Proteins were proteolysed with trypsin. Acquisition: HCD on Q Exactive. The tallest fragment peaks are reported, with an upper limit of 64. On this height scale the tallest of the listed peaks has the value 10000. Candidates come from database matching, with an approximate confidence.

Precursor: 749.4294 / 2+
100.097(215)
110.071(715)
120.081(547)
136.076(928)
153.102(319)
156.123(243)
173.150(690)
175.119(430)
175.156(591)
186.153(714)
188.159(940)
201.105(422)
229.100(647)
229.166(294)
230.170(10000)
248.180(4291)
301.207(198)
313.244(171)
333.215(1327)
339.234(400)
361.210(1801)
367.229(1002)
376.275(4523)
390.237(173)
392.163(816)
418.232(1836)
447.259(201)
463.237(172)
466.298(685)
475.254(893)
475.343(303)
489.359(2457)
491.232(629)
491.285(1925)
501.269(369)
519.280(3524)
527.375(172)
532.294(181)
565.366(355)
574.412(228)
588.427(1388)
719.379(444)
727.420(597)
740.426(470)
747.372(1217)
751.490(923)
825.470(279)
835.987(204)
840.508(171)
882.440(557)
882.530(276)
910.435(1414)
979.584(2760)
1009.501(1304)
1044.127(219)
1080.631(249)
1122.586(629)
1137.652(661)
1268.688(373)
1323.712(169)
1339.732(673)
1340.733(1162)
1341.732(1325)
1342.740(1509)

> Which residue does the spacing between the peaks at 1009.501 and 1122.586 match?
The residue matching the gap of 113.085 is leucine or isoleucine (L/I), residue mass 113.084.

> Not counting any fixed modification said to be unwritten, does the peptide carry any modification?
Yes, record a TMT 6/10/11-plex tag on the N-terminus and a TMT 6/10/11-plex tag on K9.

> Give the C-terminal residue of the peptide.
The residue is lysine (K).

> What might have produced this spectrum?
(+229.16)-MGTPMYVIK(+229.16)
P(correct): 0.99

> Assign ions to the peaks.
y1 (376.275) | y2 (489.359) | y3 (588.427) | y4 (751.490) | y5 (882.530) | y6 (979.584) | y7 (1080.631) | y8 (1137.652) | b1 (361.210) | b2 (418.232) | b3 (519.280) | b5 (747.372) | b6 (910.435) | b7 (1009.501) | b8 (1122.586) | b3-H2O (501.269) | a1 (333.215) | a2 (390.237) | a3 (491.285) | a5 (719.379) | a6 (882.440) | parent-H2O^2 (740.426) | internal PM-CO (201.105) | internal PM (229.100) | internal PMY (392.163) | internal PMYV (491.232) | immonium Y (136.076) | cleaved tag (230.170)

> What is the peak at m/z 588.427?
That peak, m/z 588.427, is y3: the last 3 residues (VIK), charge 1+.

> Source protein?
Eukaryotic translation elongation factor 2 (EEF2, A0A669D405), residues 777 to 785.